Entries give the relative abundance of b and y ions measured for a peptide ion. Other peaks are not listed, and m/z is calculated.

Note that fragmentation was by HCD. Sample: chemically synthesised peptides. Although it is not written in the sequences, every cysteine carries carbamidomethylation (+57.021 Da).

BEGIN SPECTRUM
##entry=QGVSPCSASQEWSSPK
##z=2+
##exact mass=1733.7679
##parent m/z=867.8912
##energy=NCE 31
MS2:
147.113,33[y1] 186.087,347[b2] 244.166,477[y2] 285.156,662[b3] 331.198,206[y3] 372.188,216[b4] 418.230,206[y4] 469.241,36[b5] 604.309,224[y5] 629.271,30[b6]
633.775,45[y11++] 682.301,999[y12++] 725.817,273[y13++] 733.352,201[y6] 861.410,118[y7] 948.442,437[y8] 1019.479,279[y9] 1106.511,506[y10] 1266.542,257[y11] 1363.595,984[y12]
1450.627,325[y13]
END SPECTRUM

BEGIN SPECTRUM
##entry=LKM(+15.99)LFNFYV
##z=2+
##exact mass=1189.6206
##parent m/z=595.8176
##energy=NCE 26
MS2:
118.086,221[y1] 242.186,85[b2] 281.150,702[y2] 382.212,64[b6++] 389.222,52[b3] 428.218,63[y3] 455.746,236[b7++] 502.306,103[b4] 537.278,102[b8++] 542.261,54[y4]
649.374,146[b5] 689.329,30[y5] 763.417,228[b6] 910.486,999[b7] 1073.549,225[b8] 1077.544,24[y8]
END SPECTRUM

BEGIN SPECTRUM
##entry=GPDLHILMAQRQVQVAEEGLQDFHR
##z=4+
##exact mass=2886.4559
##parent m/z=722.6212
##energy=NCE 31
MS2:
155.081,147[b2] 175.119,448[y1] 270.108,223[b3] 312.178,108[y2] 408.212,129[y6++] 436.722,88[y7++] 459.246,400[y3] 520.251,306[b5] 529.952,101[b14+++] 574.273,516[y4]
601.283,148[y10++] 633.336,265[b6] 647.329,125[y16+++] 680.861,171[b12++] 702.332,999[y5] 730.396,470[b13++] 746.420,143[b7] 764.381,184[y13++] 794.425,982[b14++] 815.416,258[y6]
835.764,98[y21+++] 843.959,583[b15++] 872.437,507[y7] 873.459,265[y22+++] 879.478,361[b16++] 943.999,341[b17++] 948.497,123[b9] 970.490,145[y16++] 1001.480,264[y8] 1008.520,181[b18++]
1037.031,160[b19++] 1071.529,134[y18++] 1093.573,132[b20++] 1130.522,298[y9] 1157.602,78[b21++] 1184.613,136[y20++] 1201.560,146[y10]
END SPECTRUM

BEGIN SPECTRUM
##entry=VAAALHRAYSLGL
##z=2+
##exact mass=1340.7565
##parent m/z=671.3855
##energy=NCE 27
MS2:
132.102,64[y1] 171.113,457[b2] 189.123,268[y2] 242.150,472[b3] 302.207,141[y3] 313.187,407[b4] 360.219,26[b7++] 389.239,154[y4] 395.738,131[b8++] 426.271,145[b5]
458.754,82[y8++] 477.269,372[b9++] 515.296,104[y9++] 520.785,999[b10++] 550.814,197[y10++] 552.303,61[y5] 563.330,531[b6] 577.327,588[b11++] 586.333,631[y11++] 605.838,843[b12++]
621.851,451[y12++] 623.340,33[y6] 719.431,112[b7] 779.441,294[y7] 790.468,109[b8] 916.500,713[y8] 953.532,239[b9] 1029.584,326[y9] 1040.564,108[b10] 1100.621,171[y10]
1153.648,80[b11] 1171.658,210[y11] 1210.669,33[b12] 1242.695,51[y12]
END SPECTRUM

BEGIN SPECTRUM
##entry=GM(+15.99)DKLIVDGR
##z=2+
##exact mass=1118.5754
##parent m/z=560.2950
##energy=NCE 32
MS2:
175.119,41[y1] 205.064,122[b2] 232.140,999[y2] 320.091,101[b3] 347.167,150[y3] 400.753,124[y7++] 446.236,370[y4] 448.186,62[b4] 458.267,105[y8++] 531.784,45[y9++]
559.320,845[y5] 561.270,156[b5] 672.404,813[y6] 674.354,74[b6] 773.423,24[b7] 800.499,160[y7] 888.450,101[b8] 915.526,257[y8] 945.471,4[b9]
END SPECTRUM

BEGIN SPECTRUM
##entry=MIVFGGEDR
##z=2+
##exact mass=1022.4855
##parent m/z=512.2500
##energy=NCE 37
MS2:
175.119,397[y1] 245.132,623[b2] 290.146,204[y2] 344.200,40[b3] 476.210,41[y4] 533.231,563[y5] 680.300,964[y6] 779.368,999[y7] 892.452,111[y8]
END SPECTRUM

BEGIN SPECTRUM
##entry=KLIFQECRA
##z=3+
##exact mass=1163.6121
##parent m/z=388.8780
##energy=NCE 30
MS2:
203.597,21[y3++] 242.186,109[b2] 246.156,159[y2] 268.118,9[y4++] 332.148,11[y5++] 355.270,999[b3] 405.682,14[y6++] 406.187,895[y3] 502.339,374[b4] 535.229,942[y4]
630.397,57[b5] 663.288,132[y5] 810.356,16[y6]
END SPECTRUM

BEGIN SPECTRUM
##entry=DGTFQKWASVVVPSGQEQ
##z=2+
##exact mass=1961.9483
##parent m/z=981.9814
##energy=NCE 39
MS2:
147.076,411[y1] 173.056,24[b2] 274.103,316[b3] 404.178,58[y3] 421.172,111[b4] 461.199,63[y4] 548.231,77[y5] 549.230,194[b5] 645.284,999[y6] 677.325,131[b6]
744.352,123[y7] 863.405,204[b7] 934.442,155[b8] 1021.474,66[b9] 1120.542,71[b10] 1219.611,51[b11]
END SPECTRUM

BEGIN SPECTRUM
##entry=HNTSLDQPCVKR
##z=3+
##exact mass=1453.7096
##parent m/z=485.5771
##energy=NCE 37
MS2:
175.119,398[y1] 201.645,6[y3++] 220.598,13[b4++] 252.109,531[b2] 277.140,11[b5++] 281.660,49[y4++] 303.214,158[y2] 330.187,318[y5++] 334.654,17[b6++] 353.157,130[b3]
402.282,218[y3] 440.189,325[b4] 451.729,6[y7++] 551.787,7[y9++] 553.273,185[b5] 562.313,433[y4] 602.311,7[y10++] 659.366,999[y5] 668.300,302[b6] 787.424,86[y6]
796.358,42[b7] 902.451,75[y7] 1015.535,22[y8] 1102.567,24[y9]
END SPECTRUM

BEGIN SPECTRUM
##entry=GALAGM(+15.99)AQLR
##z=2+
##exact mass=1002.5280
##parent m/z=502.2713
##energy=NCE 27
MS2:
129.066,45[b2] 175.119,74[y1] 242.150,562[b3] 288.203,63[y2] 313.187,134[b4] 317.671,32[y5++] 346.181,63[y6++] 370.208,16[b5] 381.700,133[y7++] 416.262,64[y3]
438.242,309[y8++] 473.761,16[y9++] 487.299,173[y4] 517.244,16[b6] 588.281,16[b7] 634.334,115[y5] 691.356,999[y6] 716.340,8[b8] 762.393,811[y7] 829.424,8[b9]
875.477,70[y8]
END SPECTRUM

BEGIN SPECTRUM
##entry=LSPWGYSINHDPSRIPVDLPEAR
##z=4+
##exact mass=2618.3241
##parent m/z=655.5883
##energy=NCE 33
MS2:
175.119,71[y1] 201.123,179[b2] 236.629,35[y4++] 246.156,270[y2] 298.176,26[b3] 375.199,22[y3] 448.745,18[y8++] 472.251,99[y4] 534.618,73[y14+++] 572.632,30[y15+++]
585.336,279[y5] 610.327,19[y16+++] 639.338,79[y17+++] 675.380,999[y12++] 693.692,56[y18+++] 700.362,67[y6] 704.340,24[b6] 712.699,445[y19+++] 732.894,150[y13++] 774.726,377[y20+++]
799.431,25[y7] 801.423,139[y14++] 807.077,248[y21+++] 858.445,128[y15++] 896.484,111[y8] 914.987,37[y16++] 958.503,86[y17++] 1040.035,49[y18++] 1068.545,175[y19++] 1161.585,39[y20++]
END SPECTRUM

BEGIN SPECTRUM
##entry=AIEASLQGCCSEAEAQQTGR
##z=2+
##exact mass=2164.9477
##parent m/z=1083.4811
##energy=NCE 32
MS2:
175.119,60[y1] 185.128,244[b2] 232.140,146[y2] 314.171,258[b3] 333.188,179[y3] 385.208,124[b4] 461.247,201[y4] 472.240,158[b5] 585.324,67[b6] 589.305,201[y5]
660.342,380[y6] 698.783,23[y12++] 713.383,42[b7] 770.404,24[b8] 789.385,214[y7] 791.323,25[y14++] 847.865,28[y15++] 860.422,290[y8] 989.465,119[y9] 1076.497,221[y10]
1236.527,267[y11] 1396.558,216[y12] 1453.579,999[y13] 1581.638,390[y14] 1694.722,137[y15] 1781.754,125[y16] 1852.791,35[y17]
END SPECTRUM

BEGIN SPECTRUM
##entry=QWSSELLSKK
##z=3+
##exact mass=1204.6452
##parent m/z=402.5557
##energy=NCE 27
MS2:
147.113,191[y1] 181.624,23[y3++] 238.166,139[y4++] 275.208,132[y2] 294.708,155[y5++] 315.145,71[b2] 359.229,62[y6++] 362.240,771[y3] 402.177,12[b3] 402.745,321[y7++]
446.261,999[y8++] 475.324,962[y4] 489.209,31[b4] 530.277,62[b9++] 539.301,50[y9++] 588.408,398[y5] 618.252,107[b5] 717.451,172[y6] 731.336,22[b6] 804.483,74[y7]
891.515,38[y8]
END SPECTRUM